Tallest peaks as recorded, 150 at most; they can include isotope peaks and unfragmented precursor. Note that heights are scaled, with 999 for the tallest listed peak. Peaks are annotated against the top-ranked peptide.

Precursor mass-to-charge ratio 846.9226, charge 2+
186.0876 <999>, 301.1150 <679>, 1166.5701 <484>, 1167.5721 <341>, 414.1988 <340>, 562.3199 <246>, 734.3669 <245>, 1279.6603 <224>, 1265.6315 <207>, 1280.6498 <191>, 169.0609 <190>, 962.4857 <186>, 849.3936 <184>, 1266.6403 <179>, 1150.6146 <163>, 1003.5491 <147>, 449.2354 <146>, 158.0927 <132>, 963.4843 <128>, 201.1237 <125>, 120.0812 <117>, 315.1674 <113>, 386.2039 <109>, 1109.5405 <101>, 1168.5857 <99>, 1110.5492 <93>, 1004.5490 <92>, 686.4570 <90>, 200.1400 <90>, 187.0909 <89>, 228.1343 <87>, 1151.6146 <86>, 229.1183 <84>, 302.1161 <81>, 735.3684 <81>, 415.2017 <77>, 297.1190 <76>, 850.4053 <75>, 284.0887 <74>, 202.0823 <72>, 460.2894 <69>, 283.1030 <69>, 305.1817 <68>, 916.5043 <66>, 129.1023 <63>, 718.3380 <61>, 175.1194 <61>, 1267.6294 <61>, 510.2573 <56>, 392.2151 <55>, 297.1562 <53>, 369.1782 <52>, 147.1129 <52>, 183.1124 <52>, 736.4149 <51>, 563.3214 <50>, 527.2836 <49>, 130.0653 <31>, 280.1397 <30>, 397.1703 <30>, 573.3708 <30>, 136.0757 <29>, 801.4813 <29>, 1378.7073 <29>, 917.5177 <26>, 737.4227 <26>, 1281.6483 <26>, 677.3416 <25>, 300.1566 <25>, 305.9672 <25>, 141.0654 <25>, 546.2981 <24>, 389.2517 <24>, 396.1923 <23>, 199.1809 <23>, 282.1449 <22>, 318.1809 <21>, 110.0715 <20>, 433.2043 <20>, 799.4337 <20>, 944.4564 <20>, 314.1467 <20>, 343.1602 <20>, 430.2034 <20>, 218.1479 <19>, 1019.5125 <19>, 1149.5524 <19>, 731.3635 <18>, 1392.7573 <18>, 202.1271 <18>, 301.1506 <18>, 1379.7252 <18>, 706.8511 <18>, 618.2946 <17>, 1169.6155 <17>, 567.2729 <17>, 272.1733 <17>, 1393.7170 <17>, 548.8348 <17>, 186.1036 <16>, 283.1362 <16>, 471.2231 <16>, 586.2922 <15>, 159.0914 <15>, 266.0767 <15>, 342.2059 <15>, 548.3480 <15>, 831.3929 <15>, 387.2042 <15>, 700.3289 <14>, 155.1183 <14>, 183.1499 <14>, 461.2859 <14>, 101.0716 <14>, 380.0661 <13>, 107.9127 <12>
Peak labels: [(120.08, "imm. F"), (129.10, "y1-H2O"), (147.11, "y1"), (158.09, "a2"), (169.06, "b2-NH3"), (186.09, "b2"), (187.09, "b2+i"), (200.14, "y2-H2O"), (201.12, "y2-NH3"), (202.13, "y2-NH3+i"), (218.15, "y2"), (229.12, "int DI"), (283.10, "b3-H2O"), (284.09, "b3-NH3"), (300.16, "int ADI"), (301.12, "b3"), (302.12, "b3+i"), (305.18, "y3"), (318.18, "int IGF"), (343.16, "int GDLG"), (386.20, "a4"), (387.20, "a4+i"), (392.22, "y4"), (396.19, "b4-H2O"), (397.17, "b4-NH3"), (414.20, "b4"), (415.20, "b4+i"), (449.24, "y5"), (510.26, "b5-NH3"), (527.28, "b5"), (562.32, "y6"), (563.32, "y6+i"), (567.27, "b6-NH3"), (677.34, "y7"), (731.36, "b7"), (734.37, "y8"), (735.37, "y8+i"), (831.39, "y9-H2O"), (849.39, "y9"), (962.49, "y10"), (963.48, "y10+i"), (1109.54, "y11"), (1110.55, "y11+i"), (1149.55, "y12-NH3"), (1166.57, "y12"), (1167.57, "y12+i"), (1168.59, "y12+2i"), (1279.66, "y13")]
Likeliest peptide: NADIIGFLDGDLGSSAK
Confidence: high, 99%
Next best: none close
Modified residues: none
Formula: C73H117N19O27
Theoretical neutral mass: 1691.8366 Da
Error: -3.5 ppm
Share of listed intensity explained: 68%
Bonds covered: 15 of 16
Protein: Glucosyl-3-phosphoglycerate synthase (CD630_12170, Q18B77)
Position in protein: 82-98
Measured neutral mass: 1691.831 Da
Stretches of unproven order: N1-A2

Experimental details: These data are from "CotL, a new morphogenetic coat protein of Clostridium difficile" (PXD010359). The material is from Clostridioides difficile 630. Recorded for this sample: strain: 630; material: spores; extract: total spore proteins, urea 8 M. The digest was prepared with trypsin. Which instrument and fragmentation? Q Exactive HF and HCD.